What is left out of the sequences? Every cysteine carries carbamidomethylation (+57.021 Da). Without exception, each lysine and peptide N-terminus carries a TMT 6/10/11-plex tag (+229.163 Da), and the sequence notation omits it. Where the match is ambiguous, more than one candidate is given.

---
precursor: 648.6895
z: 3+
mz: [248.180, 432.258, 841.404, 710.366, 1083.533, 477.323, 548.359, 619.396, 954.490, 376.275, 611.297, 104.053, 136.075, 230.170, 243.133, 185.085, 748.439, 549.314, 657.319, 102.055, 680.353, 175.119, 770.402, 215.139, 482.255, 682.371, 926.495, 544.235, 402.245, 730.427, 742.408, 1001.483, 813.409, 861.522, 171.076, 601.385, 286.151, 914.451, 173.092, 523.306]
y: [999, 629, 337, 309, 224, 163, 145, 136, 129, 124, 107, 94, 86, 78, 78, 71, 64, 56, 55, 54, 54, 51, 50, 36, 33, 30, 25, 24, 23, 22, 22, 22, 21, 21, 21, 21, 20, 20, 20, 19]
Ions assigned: 102.055 -> immonium E | 104.053 -> immonium M | 173.092 -> int(AT) | 215.139 -> int(LE-CO) | 230.170 -> intact tag | 243.133 -> int(LE) | 376.275 -> y1+ | 477.323 -> y2+ | 482.255 -> b2+ | 548.359 -> y3+ | 601.385 -> y4-H2O+ | 611.297 -> b3+ | 619.396 -> y4+ | 682.371 -> a4+ | 710.366 -> b4+ | 730.427 -> y5-H2O+ | 748.439 -> y5+ | 813.409 -> a5+ | 841.404 -> b5+ | 861.522 -> y6+ | 926.495 -> a6+ | 954.490 -> b6+ | 1083.533 -> b7+
Proposed peptides:
- HDEVMLELEAATK: 0.99
Modified residues: only the fixed ones
Molecular formula: C79[13C]8H144N18[15N]2O27S
Monoisotopic mass: 1943.0440 Da
Error: +1.4 ppm
Explained intensity: 51%
Cleavages seen: 11 of 12
Organism: Nematostella vectensis
Measured neutral mass: 1943.047 Da

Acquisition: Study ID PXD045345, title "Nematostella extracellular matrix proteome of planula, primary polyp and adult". The biological material was derived from Nematostella vectensis. Sample conditions: material: decellularized mesoglea (extracellular matrix). The enzyme used for digestion was trypsin. MS/MS acquired on Q Exactive.